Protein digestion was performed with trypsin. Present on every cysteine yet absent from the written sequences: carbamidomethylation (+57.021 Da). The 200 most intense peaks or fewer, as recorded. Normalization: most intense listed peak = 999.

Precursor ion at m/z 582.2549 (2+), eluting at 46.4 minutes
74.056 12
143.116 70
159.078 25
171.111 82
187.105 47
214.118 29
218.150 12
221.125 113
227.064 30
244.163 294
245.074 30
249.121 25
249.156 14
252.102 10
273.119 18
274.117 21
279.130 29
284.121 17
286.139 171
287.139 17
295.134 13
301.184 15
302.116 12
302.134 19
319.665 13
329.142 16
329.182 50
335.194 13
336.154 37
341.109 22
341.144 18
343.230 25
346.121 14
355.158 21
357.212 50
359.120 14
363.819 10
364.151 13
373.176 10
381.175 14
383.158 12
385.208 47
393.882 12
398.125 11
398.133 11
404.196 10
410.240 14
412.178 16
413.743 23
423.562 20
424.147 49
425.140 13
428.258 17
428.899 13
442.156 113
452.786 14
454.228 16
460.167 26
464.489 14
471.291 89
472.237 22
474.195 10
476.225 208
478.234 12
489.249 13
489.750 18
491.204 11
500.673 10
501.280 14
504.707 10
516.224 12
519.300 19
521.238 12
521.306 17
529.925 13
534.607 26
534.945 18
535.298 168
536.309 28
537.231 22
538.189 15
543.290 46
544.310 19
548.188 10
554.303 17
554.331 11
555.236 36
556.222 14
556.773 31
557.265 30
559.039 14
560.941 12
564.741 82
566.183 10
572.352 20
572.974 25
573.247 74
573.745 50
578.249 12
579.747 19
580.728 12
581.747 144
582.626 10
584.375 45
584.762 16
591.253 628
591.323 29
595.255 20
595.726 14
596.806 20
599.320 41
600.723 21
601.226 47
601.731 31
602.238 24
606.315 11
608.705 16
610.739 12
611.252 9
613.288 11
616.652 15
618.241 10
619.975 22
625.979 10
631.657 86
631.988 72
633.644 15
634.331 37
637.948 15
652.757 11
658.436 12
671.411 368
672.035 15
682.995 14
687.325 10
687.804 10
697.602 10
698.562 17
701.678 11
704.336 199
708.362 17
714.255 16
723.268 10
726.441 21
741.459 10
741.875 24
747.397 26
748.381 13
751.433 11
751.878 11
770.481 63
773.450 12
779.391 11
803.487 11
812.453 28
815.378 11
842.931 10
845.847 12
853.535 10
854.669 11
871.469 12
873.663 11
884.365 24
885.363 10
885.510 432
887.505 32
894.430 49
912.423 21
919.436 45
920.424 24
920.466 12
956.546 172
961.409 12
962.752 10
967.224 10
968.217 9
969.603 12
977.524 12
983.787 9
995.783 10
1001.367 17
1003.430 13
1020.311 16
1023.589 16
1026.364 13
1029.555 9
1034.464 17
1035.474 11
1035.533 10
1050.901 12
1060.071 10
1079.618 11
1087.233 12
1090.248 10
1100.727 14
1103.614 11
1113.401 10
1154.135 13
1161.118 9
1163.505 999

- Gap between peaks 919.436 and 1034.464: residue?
  The observed gap, 115.028, agrees with the residue mass of aspartate (D), 115.027.

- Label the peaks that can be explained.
  591.253 is y4, 476.225 is y3, 704.336 is y5, 442.156 is b4-H2O, 573.247 is b5, 329.182 is int(NTI), 919.436 is y7, 555.236 is b5-H2O, 227.064 is b2-H2O, 245.074 is b2, 460.167 is b4, 341.109 is b3-H2O, 273.119 is y2-NH3, 1034.464 is y8, 556.222 is b5-NH3, 359.120 is b3, 1035.474 is y8 iso1

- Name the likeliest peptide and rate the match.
  EDNTIDWDR (confidence 0.99)

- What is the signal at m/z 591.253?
  The peak at m/z 591.253 comes from y4, that is, the last 4 residues (DWDR), charge 1+.

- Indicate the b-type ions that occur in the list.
  b2, b3, b4 and b5.

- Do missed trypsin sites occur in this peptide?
  Missed sites: 0.